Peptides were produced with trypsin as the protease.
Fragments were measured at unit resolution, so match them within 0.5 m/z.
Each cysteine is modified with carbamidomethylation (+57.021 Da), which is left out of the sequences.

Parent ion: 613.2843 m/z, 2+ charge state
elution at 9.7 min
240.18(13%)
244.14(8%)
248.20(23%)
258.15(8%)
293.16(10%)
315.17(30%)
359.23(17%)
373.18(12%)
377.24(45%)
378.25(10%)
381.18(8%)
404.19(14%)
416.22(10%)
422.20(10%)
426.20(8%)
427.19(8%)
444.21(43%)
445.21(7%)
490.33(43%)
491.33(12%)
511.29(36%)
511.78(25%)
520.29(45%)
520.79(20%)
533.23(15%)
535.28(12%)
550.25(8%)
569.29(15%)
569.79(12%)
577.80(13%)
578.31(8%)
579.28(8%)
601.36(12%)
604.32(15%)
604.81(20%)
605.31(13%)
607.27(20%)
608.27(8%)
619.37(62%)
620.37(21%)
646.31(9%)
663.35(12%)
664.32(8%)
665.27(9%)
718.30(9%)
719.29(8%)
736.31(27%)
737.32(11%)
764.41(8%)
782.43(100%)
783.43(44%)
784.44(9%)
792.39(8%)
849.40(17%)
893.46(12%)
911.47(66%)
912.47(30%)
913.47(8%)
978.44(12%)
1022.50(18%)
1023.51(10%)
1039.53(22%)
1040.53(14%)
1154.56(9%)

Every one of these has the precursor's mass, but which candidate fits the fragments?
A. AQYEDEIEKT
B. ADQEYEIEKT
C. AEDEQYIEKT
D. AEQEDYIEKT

Choice B, ADQEYEIEKT.

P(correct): 99%
Peak labels:
y2	248.20
b3	315.17
y3-H2O	359.23
y3	377.24
y3 iso1	378.25
a4	416.22
b4-H2O	426.20
b4	444.21
b4 iso1	445.21
y4	490.33
y4 iso1	491.33
y8-H2O 2+	511.29
y8 2+	520.29
y9 2+	577.80
y5-H2O	601.36
precursor-H2O 2+	604.32
b5	607.27
b5 iso1	608.27
y5	619.37
y5 iso1	620.37
b6-H2O	718.30
b6	736.31
b6 iso1	737.32
y6-H2O	764.41
y6	782.43
y6 iso1	783.43
b7	849.40
y7-H2O	893.46
y7	911.47
y7 iso1	912.47
b8	978.44
y8-NH3	1022.50
y8-NH3 iso1	1023.51
y8	1039.53
y8 iso1	1040.53
y9	1154.56